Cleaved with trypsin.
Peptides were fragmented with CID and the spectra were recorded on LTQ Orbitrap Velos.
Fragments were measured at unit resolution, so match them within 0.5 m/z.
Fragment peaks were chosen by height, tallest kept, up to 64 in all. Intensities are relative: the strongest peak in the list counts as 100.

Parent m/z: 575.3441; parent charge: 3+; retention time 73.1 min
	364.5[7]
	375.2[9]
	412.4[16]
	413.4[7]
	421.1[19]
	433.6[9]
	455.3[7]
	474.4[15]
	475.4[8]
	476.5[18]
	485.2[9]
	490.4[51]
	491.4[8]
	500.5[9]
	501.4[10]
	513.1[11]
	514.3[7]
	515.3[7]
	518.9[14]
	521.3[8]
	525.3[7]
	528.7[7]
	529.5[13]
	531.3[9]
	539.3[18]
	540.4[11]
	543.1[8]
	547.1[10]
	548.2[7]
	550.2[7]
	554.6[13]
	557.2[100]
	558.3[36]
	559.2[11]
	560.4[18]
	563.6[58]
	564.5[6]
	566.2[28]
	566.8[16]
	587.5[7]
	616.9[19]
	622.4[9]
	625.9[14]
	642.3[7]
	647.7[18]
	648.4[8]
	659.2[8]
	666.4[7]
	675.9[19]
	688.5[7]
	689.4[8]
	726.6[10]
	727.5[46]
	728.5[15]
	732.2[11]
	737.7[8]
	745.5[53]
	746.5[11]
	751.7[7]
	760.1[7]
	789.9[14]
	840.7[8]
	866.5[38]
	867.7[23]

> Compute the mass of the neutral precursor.
Take the m/z, subtract 1.00728, multiply what remains by 3, and you get 1723.010 Da.

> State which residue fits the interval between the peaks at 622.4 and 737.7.
The peaks are 115.3 apart, matching aspartate (D) with residue mass 115.0.

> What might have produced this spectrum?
{"KGLIPLDELGTLVIDK": "99%"}

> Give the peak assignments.
y3 (375.2) | y4 (474.4) | y5 (587.5) | y6 (688.5) | y7 (745.5) | b4 (412.4) | b6 (622.4) | b7 (737.7) | b8 (866.5) | b9^2 (490.4) | b10^2 (518.9) | b12^2 (625.9) | b14^2 (732.2) | y7 iso1 (746.5) | b8 iso1 (867.7)

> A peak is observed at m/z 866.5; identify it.
At m/z 866.5 the ion is b8, which denotes the first 8 residues (KGLIPLDE), charge 1+.

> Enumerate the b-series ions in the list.
b4, b6, b7, b8, b9, b10, b12 and b14.